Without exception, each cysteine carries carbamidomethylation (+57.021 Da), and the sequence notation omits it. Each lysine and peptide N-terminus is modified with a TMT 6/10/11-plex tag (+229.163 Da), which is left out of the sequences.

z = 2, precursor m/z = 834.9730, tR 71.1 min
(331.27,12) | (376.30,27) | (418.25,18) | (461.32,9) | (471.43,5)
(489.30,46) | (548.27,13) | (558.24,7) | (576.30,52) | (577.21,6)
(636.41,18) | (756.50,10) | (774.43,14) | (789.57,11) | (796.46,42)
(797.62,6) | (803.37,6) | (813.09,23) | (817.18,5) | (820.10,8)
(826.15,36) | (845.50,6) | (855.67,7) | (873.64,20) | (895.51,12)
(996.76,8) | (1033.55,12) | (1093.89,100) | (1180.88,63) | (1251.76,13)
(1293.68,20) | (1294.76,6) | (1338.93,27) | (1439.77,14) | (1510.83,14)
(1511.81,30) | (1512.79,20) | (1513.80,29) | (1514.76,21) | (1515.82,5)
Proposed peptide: TSASPTVCFLK - very high, 99%
Chemical formula: C69[13C]8H127N15[15N]2O21S
Theoretical neutral mass: 1667.9322 Da
Bonds covered: 9 of 10
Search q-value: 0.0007
Protein: Vitamin D-binding protein (GC, P02774)
Protein positions: 191-201
Taxon: Homo sapiens
Residues the ladder does not order: F9-L10
Marked peaks:
y1: 376.30
y3: 636.41
y4: 796.46
y5: 895.51
y6: 996.76
y8: 1180.88
y9: 1251.76
y10: 1338.93
b1: 331.27
b2: 418.25
b4: 576.30
b6: 774.43
b7: 873.64
b8: 1033.55
b10: 1293.68
b4-H2O: 558.24
b6-H2O: 756.50
b7-H2O: 855.67
a3: 461.32
a4: 548.27
a7: 845.50
b3 or y2: 489.30
parent-H2O++: 826.15
b4 13C: 577.21
y4 13C: 797.62
b10 13C: 1294.76

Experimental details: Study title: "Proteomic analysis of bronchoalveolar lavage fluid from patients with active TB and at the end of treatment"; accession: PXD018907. The origin of the sample is Homo sapiens. Sample conditions: material: bronchoalveolar lavage fluid supernatant; mixed groups: active TB pretreatment and end of treatment in one TMT set; extract: albumin and IgG depleted, C18 StageTip fractionated peptides; fraction: fraction 7. Proteolysis: trypsin. Acquisition: CID on Orbitrap Fusion Lumos. Fragments were measured at unit resolution, so match them within 0.5 m/z.